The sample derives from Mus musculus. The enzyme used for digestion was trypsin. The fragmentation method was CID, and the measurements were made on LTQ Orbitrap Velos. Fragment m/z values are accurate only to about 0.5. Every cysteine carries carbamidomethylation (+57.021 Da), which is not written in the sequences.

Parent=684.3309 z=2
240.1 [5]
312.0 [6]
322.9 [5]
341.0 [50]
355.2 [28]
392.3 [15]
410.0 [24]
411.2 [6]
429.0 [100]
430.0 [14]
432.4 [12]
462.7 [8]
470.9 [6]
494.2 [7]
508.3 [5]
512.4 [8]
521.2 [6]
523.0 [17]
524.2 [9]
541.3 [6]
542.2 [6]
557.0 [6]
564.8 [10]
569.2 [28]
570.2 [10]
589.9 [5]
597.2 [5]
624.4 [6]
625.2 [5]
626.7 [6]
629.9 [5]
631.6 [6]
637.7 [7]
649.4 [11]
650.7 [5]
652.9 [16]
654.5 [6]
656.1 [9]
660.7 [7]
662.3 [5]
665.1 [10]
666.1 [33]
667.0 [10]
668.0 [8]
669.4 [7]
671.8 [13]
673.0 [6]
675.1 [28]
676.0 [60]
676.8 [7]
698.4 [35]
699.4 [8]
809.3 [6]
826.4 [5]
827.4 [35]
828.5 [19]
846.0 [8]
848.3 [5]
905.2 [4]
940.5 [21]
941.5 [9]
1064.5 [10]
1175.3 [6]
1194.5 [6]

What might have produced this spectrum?
(-17.03)-QQSTLEEHKER (prob. 99%)

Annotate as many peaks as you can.
ion	m/z
y3	432.4
y4	569.2
y5	698.4
y6	827.4
y7	940.5
y7++	470.9
y9++	564.8
b2	240.1
b5	541.3
b9	1064.5
y6-H2O	809.3
y8-H2O++	512.4
p-H2O++	675.1
y4 13C	570.2
y5 13C	699.4
y6 13C	828.5
y7 13C	941.5

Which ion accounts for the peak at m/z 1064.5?
What appears at m/z 1064.5 is b9, namely the first 9 residues (QQSTLEEHK), charge 1+.

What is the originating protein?
Zinc finger protein Eos (Ikzf4, Q8C208), residues 259 to 269.

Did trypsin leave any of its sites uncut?
1, C-terminal to K9.

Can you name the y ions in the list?
y3, y4, y5, y6, y7 and y9.